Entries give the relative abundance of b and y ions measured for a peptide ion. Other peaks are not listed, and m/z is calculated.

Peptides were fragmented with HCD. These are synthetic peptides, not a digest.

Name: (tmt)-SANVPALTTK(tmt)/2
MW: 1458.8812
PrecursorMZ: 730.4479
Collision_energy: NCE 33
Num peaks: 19
317.202 28 b1
376.276 31 y1
388.239 25 b2
430.276 3 y6^2
477.323 22 y2
502.282 100 b3
578.371 26 y3
601.351 83 b4
691.455 11 y4
698.403 2 b5
762.492 5 y5
769.441 9 b6
859.545 77 y6
882.525 7 b7
958.613 5 y7
983.572 4 b8
1072.656 4 y8
1084.620 1 b9
1143.693 3 y9

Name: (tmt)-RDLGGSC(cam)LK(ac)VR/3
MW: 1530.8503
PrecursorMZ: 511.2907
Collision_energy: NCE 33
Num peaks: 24
175.119 62 y1
193.639 6 b1^2
222.650 3 y3^2
251.153 100 b2^2
274.187 17 y2
279.192 6 y4^2
307.695 7 b3^2
336.206 9 b4^2
359.207 10 y5^2
364.716 5 b5^2
402.723 5 y6^2
408.232 11 b6^2
431.234 2 y7^2
444.293 29 y3
488.248 15 b7^2
501.298 5 b2
544.790 8 b8^2
557.377 15 y4
629.842 26 b9^2
679.377 13 b10^2
717.408 8 y5
804.440 3 y6
861.461 3 y7
918.483 3 y8

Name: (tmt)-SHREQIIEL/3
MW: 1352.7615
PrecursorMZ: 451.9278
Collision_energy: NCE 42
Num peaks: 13
132.102 36 y1
305.685 7 b3^2
317.202 3 b1
370.206 34 b4^2
434.235 100 b5^2
454.261 5 b2
490.777 19 b6^2
547.319 6 b7^2
611.841 1 b8^2
739.405 3 b4
867.463 7 b5
980.547 2 b6
1037.574 2 y8

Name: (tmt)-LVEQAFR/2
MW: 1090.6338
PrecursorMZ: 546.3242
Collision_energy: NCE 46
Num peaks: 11
175.119 100 y1
322.187 13 y2
343.254 76 b1
393.224 11 y3
442.323 70 b2
521.283 34 y4
571.365 99 b3
650.326 11 y5
699.424 58 b4
749.394 19 y6
770.461 13 b5

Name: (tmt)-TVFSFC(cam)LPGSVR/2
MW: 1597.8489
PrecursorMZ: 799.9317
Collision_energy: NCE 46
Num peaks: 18
175.119 86 y1
274.187 11 y2
331.218 100 b1
361.219 5 y3
418.241 5 y4
430.286 55 b2
515.294 44 y5
577.355 50 b3
628.378 14 y6
664.387 64 b4
788.408 10 y7
811.455 26 b5
935.477 6 y8
971.486 20 b6
1022.509 14 y9
1084.570 3 b7
1169.577 10 y10
1268.646 7 y11

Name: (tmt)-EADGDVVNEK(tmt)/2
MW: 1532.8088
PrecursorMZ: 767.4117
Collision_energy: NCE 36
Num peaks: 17
359.213 41 b1
376.276 47 y1
430.250 21 b2
505.318 22 y2
545.277 99 b3
602.298 7 b4
619.361 45 y3
717.325 100 b5
718.430 23 y4
816.394 38 b6
817.498 47 y5
915.462 35 b7
989.547 63 y7
1029.505 18 b8
1104.573 19 y8
1158.548 21 b9
1175.611 33 y9

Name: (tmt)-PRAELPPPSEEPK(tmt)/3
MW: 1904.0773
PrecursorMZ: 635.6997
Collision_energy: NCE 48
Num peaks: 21
237.168 4 y2^2
242.166 21 b2^2
277.684 7 b3^2
342.206 100 b4^2
376.276 31 y1
398.748 18 b5^2
447.274 52 b6^2
458.253 2 y6^2
473.328 80 y2
483.324 7 b2
495.800 8 b7^2
506.779 2 y7^2
554.361 7 b3
602.371 4 y3
683.404 40 b4
731.414 3 y4
765.412 2 b12^2
796.488 12 b5
818.446 5 y5
915.498 5 y6
1012.551 1 y7

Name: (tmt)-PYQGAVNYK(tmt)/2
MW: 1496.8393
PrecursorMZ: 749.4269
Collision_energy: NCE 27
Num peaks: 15
376.276 82 y1
490.286 71 b2
539.339 66 y2
618.345 96 b3
653.382 94 y3
675.366 25 b4
746.403 56 b5
752.450 49 y4
823.488 31 y5
845.472 58 b6
880.509 100 y6
959.515 33 b7
1008.568 34 y7
1122.578 22 b8
1171.631 20 y8

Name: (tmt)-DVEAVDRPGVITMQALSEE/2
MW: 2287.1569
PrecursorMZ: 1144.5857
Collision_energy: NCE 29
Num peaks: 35
148.060 2 y1
277.103 4 y2
345.197 38 b1
364.135 8 y3
444.266 14 b2
477.219 6 y4
548.256 3 y5
573.308 27 b3
634.346 3 b10^2
644.345 16 b4
676.315 3 y6
690.888 6 b11^2
741.412 8 b12^2
743.414 12 b5
806.932 12 b13^2
858.441 48 b6
870.961 57 b14^2
906.480 89 b15^2
963.022 100 b16^2
1006.538 44 b17^2
1014.542 18 b7
1071.059 58 b18^2
1168.616 2 b9
1267.684 4 b10
1274.630 7 y12
1380.768 6 b11
1430.731 27 y13
1481.816 3 b12
1545.758 4 y14
1644.826 3 y15
1715.863 9 y16
1740.915 3 b14
1811.952 2 b15
1844.906 4 y17
1943.974 4 y18

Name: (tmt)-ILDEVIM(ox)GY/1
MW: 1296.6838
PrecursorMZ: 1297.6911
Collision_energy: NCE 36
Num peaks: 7
343.254 27 b1
386.138 1 y3
456.338 14 b2
571.365 73 b3
700.408 100 b4
799.476 52 b5
912.560 16 b6

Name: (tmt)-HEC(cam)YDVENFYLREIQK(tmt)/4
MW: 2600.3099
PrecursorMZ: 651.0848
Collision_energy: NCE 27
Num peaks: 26
328.655 17 b3^2
367.229 5 b1
376.276 7 y1
410.186 7 b4^2
451.785 4 y5^2
467.700 100 b5^2
496.272 6 b2
504.334 9 y2
508.327 11 y6^2
517.234 17 b6^2
581.755 19 b7^2
589.858 31 y7^2
638.777 11 b8^2
656.302 8 b3
662.307 2 b13^3
663.393 32 y8^2
712.311 4 b9^2
720.414 50 y9^2
784.935 46 y10^2
834.470 17 y11^2
891.983 13 y12^2
934.393 13 b5
973.515 4 y13^2
992.957 3 b13^2
1033.461 4 b6
1162.504 2 b7

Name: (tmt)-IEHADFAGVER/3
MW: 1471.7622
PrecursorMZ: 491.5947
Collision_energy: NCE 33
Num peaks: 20
175.119 12 y1
304.162 3 y2
305.182 71 b3^2
339.682 1 y6^2
340.700 13 b4^2
343.254 6 b1
398.214 100 b5^2
403.230 3 y3
460.251 35 y4
471.748 13 b6^2
472.297 62 b2
501.244 3 y9^2
507.266 5 b7^2
531.289 37 y5
535.777 7 b8^2
609.356 16 b3
678.357 32 y6
793.384 34 y7
795.420 6 b5
864.421 16 y8

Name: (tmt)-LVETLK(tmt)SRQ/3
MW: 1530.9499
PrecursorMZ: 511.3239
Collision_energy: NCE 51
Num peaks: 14
147.076 17 y1
303.178 6 y2
343.254 100 b1
390.210 10 y3
442.323 73 b2
571.365 84 b3
571.881 3 b6^2
595.359 5 y8^2
672.413 39 b4
747.467 4 y4
785.497 11 b5
961.599 5 y6
1090.642 15 y7
1189.710 4 y8